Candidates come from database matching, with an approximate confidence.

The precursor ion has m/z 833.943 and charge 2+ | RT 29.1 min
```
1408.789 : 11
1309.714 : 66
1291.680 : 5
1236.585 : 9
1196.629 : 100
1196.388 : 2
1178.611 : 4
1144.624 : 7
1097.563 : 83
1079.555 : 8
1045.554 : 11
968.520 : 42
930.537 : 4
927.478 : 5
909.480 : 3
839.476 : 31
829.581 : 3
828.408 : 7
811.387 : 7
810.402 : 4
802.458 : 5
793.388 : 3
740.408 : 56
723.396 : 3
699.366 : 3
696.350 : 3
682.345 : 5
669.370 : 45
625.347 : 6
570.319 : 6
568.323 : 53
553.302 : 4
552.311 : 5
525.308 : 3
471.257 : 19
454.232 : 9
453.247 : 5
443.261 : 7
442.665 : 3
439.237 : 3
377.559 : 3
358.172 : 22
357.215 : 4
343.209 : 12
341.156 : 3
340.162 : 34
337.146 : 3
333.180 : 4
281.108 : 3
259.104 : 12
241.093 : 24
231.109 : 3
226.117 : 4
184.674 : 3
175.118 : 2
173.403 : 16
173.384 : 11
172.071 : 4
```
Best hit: NGSVIVEEVATPQPAR
Estimated confidence: 0.99
Mods: none; Calculated monoisotopic mass: 1665.8686 Da; Cleavages seen: 13 of 15; Protein's organism: Ferrimicrobium acidiphilum; Observed mass: 1665.871 Da; Order not shown by the fragments: N1-G2, P14-A15
Peak annotations:
```
1408.789 : 11 <y13>
1309.714 : 66 <y12>
1291.680 : 5 <none>
1236.585 : 9 <none>
1196.629 : 100 <b12>
1196.388 : 2 <none>
1178.611 : 4 <b12-H2O>
1144.624 : 7 <none>
1097.563 : 83 <y10>
1079.555 : 8 <y10-H2O>
1045.554 : 11 <none>
968.520 : 42 <y9>
930.537 : 4 <none>
927.478 : 5 <b9>
909.480 : 3 <b9-H2O>
839.476 : 31 <y8>
829.581 : 3 <none>
828.408 : 7 <b8>
811.387 : 7 <b8-NH3>
810.402 : 4 <b8-H2O>
802.458 : 5 <none>
793.388 : 3 <none>
740.408 : 56 <y7>
723.396 : 3 <none>
699.366 : 3 <b7>
696.350 : 3 <none>
682.345 : 5 <b7-NH3>
669.370 : 45 <y6>
625.347 : 6 <none>
570.319 : 6 <b6>
568.323 : 53 <y5>
553.302 : 4 <b6-NH3>
552.311 : 5 <b6-H2O>
525.308 : 3 <none>
471.257 : 19 <b5>
454.232 : 9 <b5-NH3>
453.247 : 5 <b5-H2O>
443.261 : 7 <a5>
442.665 : 3 <none>
439.237 : 3 <none>
377.559 : 3 <none>
358.172 : 22 <b4>
357.215 : 4 <int. GSVI>
343.209 : 12 <y3>
341.156 : 3 <none>
340.162 : 34 <b4-H2O>
337.146 : 3 <none>
333.180 : 4 <none>
281.108 : 3 <none>
259.104 : 12 <b3>
241.093 : 24 <b3-H2O>
231.109 : 3 <a3>
226.117 : 4 <int. PQ>
184.674 : 3 <none>
175.118 : 2 <y1>
173.403 : 16 <none>
173.384 : 11 <none>
172.071 : 4 <b2>
```

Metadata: The analysed material came from Ferrimicrobium acidiphilum DSM 19497. Proteins were digested with trypsin. Acquisition details: instrument Orbitrap Fusion, fragmentation HCD.